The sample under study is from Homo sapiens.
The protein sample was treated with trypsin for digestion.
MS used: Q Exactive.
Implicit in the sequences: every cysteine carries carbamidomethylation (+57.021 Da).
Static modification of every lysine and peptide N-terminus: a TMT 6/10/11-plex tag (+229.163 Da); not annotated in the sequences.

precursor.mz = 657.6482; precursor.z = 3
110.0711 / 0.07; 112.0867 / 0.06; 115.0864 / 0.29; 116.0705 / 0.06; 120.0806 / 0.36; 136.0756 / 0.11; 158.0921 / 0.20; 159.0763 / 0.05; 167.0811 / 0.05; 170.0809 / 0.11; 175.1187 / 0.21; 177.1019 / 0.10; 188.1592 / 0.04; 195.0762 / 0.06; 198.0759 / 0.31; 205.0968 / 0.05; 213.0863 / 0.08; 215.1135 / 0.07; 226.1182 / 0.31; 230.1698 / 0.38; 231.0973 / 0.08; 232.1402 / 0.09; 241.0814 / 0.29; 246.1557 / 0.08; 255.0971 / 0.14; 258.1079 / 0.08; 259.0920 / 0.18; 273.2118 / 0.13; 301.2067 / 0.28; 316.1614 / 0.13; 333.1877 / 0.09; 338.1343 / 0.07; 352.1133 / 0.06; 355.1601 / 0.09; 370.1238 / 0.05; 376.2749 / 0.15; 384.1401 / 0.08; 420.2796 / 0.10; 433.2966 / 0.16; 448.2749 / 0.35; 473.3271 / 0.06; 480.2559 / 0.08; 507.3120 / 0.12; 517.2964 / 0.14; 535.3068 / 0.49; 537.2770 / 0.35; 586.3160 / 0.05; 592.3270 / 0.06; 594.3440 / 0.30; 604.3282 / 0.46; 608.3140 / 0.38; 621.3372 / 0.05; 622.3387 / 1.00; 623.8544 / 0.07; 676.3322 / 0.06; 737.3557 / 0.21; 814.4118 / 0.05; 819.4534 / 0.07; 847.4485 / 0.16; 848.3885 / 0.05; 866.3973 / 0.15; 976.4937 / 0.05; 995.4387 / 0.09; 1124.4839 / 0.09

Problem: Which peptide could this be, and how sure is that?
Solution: AFSSPQEEEEAGFTGR, firm, 99%

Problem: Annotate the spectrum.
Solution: 112.0867 -> imm R-17, 120.0806 -> imm F, 158.0921 -> y1-17, 159.0763 -> internal TG, 175.1187 -> y1, 177.1019 -> internal GF-28, 205.0968 -> internal GF, 215.1135 -> y2-17, 226.1182 -> internal PQ, 230.1698 -> whole tag, 231.0973 -> internal EE-28, 232.1402 -> y2, 241.0814 -> internal EE-18, 258.1079 -> internal QE, 259.0920 -> internal EE, 273.2118 -> a1, 301.2067 -> b1, 316.1614 -> y3-17, 333.1877 -> y3, 355.1601 -> internal PQE, 420.2796 -> a2, 448.2749 -> b2, 480.2559 -> y4, 507.3120 -> a3, 517.2964 -> b3-18, 535.3068 -> b3, 537.2770 -> y5, 594.3440 -> a4, 604.3282 -> b4-18, 608.3140 -> y6, 622.3387 -> b4, 737.3557 -> y7, 819.4534 -> a6, 847.4485 -> b6, 848.3885 -> y8-18, 866.3973 -> y8, 976.4937 -> b7, 995.4387 -> y9, 1124.4839 -> y10

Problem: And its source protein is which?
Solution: Elongin-A (ELOA, Q14241), residues 513 to 528.

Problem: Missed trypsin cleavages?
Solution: None present.

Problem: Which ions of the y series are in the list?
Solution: y1, y2, y3, y4, y5, y6, y7, y8, y9 and y10.